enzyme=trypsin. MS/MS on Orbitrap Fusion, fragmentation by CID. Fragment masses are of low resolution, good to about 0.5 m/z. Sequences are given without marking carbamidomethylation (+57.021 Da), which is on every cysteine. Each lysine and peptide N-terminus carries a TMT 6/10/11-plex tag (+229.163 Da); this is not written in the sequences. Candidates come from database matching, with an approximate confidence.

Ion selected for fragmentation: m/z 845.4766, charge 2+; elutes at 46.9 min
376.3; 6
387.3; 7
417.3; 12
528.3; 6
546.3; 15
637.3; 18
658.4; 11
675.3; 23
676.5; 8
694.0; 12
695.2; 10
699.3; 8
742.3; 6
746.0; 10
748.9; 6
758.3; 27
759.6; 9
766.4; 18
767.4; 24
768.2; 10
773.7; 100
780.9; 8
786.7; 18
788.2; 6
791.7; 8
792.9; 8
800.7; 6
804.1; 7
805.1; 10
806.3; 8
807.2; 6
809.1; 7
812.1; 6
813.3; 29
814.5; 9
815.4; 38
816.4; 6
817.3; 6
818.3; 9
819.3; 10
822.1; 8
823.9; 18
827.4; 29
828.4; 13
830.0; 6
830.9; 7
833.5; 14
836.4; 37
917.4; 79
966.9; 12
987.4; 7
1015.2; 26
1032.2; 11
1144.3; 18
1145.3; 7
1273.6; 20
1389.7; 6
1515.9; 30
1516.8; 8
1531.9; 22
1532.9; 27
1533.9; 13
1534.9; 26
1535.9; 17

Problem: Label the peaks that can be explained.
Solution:
y3	417.3
y4-H2O	528.3
y4	546.3
b7^2	637.3
b2	658.4
y5	675.3
y5 isotope	676.5
b8^2	694.0
b9^2	758.3
b3	773.7
prec-H2O^2	836.4
y7	917.4
b7	1273.6
y9	1389.7
b9	1515.9
b9 isotope	1516.8

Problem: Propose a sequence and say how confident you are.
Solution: AKDLEEELER, probability 99%

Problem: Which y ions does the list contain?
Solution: y3, y4, y5, y7 and y9.